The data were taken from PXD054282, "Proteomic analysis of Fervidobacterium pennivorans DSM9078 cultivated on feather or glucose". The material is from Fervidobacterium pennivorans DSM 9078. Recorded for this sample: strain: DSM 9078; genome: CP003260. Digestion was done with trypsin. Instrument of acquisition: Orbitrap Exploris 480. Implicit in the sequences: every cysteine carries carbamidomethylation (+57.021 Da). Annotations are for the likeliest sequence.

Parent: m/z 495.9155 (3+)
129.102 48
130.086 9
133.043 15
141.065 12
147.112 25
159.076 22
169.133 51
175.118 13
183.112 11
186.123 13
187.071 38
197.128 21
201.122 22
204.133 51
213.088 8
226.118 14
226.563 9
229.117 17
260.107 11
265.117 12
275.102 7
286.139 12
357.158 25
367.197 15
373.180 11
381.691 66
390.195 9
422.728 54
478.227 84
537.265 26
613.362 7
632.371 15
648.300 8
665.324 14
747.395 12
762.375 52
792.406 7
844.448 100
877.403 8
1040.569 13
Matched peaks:
  175.118 y1+ +R
  632.371 y5+
  747.395 y6+ +D
  844.448 y7+ +P
  422.728 y7++
  1040.569 y9+ +PV
  187.071 b2+ +GE
  286.139 b3+ +V
  159.076 a2+
  357.158 internal-VCP
  133.043 imm(C(cam))
Plausible peptides:
#1 GEVCPVPDVETKR, probability 99%
PTMs: only the fixed ones
Calculated mass: 1484.7293 Da
Error: -3.1 ppm
Explained intensity: 33%
Bonds covered: 7 of 12
Order not shown by the fragments: G1-E2, P5-V6, V9-K12
Another precursor seems to contribute: IDPQFGGEK (2+, m/z 495.75): y1+ 147.112, b2+ 229.117, y4+ 390.195, y5+ 537.265, y6+ 665.324, y7+ 762.375, y8+ 877.403